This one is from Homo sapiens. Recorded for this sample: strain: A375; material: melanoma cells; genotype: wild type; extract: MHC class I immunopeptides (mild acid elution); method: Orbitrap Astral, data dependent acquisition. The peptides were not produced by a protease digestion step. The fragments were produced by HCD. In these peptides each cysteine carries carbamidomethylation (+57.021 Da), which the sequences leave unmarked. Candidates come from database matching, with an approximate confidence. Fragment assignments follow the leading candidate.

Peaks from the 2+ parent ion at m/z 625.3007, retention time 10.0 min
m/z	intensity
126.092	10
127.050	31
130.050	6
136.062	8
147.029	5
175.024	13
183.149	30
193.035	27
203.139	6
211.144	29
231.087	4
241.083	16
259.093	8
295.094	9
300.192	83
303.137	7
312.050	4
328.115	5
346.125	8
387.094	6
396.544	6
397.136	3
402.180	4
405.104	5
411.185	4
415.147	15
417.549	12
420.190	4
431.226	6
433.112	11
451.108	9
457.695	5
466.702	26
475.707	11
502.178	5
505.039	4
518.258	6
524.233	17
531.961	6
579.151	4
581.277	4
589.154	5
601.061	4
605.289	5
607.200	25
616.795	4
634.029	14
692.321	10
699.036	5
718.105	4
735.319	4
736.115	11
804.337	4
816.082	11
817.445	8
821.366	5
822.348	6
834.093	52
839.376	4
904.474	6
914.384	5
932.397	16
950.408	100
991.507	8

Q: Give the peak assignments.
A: 203.139 y2 +LA, 300.192 y3 +P, 817.445 y8, 904.474 y9 +S, 991.507 y10 +S, 130.050 b1 +[Acetyl]-S, 259.093 b2 +E, 346.125 b3 +S, 735.319 b7, 822.348 b8 +S, 950.408 b9 +Q, 475.707 b9^2+, 524.233 b10^2+ +P, 241.083 b2-H2O, 328.115 b3-H2O, 415.147 b4-H2O, 502.178 b5-H2O, 804.337 b8-H2O, 932.397 b9-H2O, 466.702 b9-H2O^2+, 183.149 int(PL-CO), 211.144 int(PL), 431.226 int(KSSQ)

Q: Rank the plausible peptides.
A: [Acetyl]-SESSSKSSQPLA (confidence 99%)

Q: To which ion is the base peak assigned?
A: Peak m/z 950.408 -> b9: the first 9 residues (SESSSKSSQ), charge 1+.